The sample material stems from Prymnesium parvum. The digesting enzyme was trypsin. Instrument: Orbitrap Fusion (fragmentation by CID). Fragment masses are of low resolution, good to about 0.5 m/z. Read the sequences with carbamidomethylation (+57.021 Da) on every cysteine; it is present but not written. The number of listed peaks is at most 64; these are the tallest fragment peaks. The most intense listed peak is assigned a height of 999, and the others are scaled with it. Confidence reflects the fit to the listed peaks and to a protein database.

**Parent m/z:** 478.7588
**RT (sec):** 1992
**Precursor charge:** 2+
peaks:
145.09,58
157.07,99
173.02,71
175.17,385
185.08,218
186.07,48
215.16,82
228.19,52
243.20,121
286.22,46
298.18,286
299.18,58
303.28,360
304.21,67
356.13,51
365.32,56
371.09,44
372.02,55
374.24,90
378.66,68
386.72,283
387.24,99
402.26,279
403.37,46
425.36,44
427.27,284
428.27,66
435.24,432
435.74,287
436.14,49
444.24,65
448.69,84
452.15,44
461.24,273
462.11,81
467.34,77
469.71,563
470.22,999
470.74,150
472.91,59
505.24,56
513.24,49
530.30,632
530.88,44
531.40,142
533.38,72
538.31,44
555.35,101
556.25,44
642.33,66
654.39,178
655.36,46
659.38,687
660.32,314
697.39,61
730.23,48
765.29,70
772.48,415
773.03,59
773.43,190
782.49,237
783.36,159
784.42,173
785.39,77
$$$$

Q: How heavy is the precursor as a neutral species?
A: The value is 955.503 Da, the product of (m/z − 1.00728) and 2.

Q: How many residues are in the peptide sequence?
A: 8 residues long.

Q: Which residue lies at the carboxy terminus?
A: Arginine [R].

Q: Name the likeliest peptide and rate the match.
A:
#1 SPLEQVQR, probability 0.99

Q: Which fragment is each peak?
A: a2 or y1-18 (157.07), y1 (175.17), b2 (185.08), y2-17 (286.22), b3 (298.18), y2 (303.28), y6^2 (386.72), y3 (402.26), y3+i (403.37), b4 (427.27), b4+i (428.27), y7^2 (435.24), precursor-18^2 (470.22), y4-17 (513.24), y4 (530.30), b5-17 (538.31), b5 (555.35), b5+i (556.25), y5-17 (642.33), b6 (654.39), b6+i (655.36), y5 (659.38), y5+i (660.32), y6 (772.48), b7 (782.49)

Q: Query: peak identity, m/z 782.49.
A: Ion: b7. m/z: 782.49. Corresponds to the first 7 residues (SPLEQVQ), charge 1+.

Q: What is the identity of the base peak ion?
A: The signal at m/z 470.22 is annotated precursor-18^2: the whole peptide after loss of water.